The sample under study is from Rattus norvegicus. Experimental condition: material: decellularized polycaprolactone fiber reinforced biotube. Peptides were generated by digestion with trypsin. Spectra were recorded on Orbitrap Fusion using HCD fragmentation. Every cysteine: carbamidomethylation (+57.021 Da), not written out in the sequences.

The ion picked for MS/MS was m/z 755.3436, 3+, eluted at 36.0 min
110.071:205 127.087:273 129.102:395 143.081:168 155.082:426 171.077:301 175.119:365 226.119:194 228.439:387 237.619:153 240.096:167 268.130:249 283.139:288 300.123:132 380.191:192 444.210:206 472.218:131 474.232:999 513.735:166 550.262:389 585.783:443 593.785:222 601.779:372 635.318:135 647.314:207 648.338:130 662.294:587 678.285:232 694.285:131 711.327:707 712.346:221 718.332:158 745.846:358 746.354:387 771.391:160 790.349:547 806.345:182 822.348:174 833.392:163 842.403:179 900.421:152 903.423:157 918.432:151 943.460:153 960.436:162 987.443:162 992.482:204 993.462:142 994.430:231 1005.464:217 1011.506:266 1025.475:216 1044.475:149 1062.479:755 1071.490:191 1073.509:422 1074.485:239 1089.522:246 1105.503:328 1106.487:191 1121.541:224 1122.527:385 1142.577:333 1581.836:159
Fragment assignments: y_1 at 175.119, y_4 at 474.232, y_4++ at 237.619, y_6 at 678.285, y_7 at 806.345, y_11++ at 601.779, b_2 at 155.082, b_3 at 226.119, b_4 at 283.139, b_5 at 380.191, b_7 at 550.262, b_8 at 647.314, b_11 at 918.432, b_12 at 1005.464, b_13 at 1062.479, y_10-H2O at 1071.490, b_11-H2O at 900.421, b_12-H2O at 987.443, b_13-H2O at 1044.475, a_2 at 127.087, int GPP[Oxidation] at 268.130
Peptide call: GPAGPP[Oxidation]GPP[Oxidation]GTSGP[Oxidation]P[Oxidation]GLQGM[Oxidation]P[Oxidation]GER
Conf.: 65%
Runners-up: something unlisted (confidence 35%)
Neutral mass: 2263.009 Da